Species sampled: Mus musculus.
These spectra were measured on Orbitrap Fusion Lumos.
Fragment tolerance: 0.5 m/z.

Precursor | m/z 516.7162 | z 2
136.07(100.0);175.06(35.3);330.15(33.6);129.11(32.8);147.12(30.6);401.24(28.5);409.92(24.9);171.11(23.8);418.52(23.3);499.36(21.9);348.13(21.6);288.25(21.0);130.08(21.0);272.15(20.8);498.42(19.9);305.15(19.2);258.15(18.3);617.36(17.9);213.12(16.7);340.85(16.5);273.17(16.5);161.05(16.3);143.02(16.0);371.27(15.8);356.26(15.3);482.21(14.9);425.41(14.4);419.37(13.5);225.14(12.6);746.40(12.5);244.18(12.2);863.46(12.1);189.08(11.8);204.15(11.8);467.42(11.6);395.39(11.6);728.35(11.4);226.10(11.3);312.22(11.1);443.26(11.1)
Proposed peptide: STES(ph)SIGSGK
Probability correct: 0.45
Other contenders: STESS(ph)IGSGK [0.30]; STESSIGS(ph)GK [0.20]
The fragments leave the site open.
Taxon: Mus musculus
Marked peaks (first sequence):
m/z 129.11: y1-H2O
m/z 147.12: y1
m/z 161.05: a2
m/z 171.11: b2-H2O
m/z 189.08: b2
m/z 204.15: y2
m/z 330.15: y4-H2O
m/z 348.13: y4
m/z 443.26: y5-H2O
m/z 617.36: y7-H3PO4
m/z 746.40: y8-H3PO4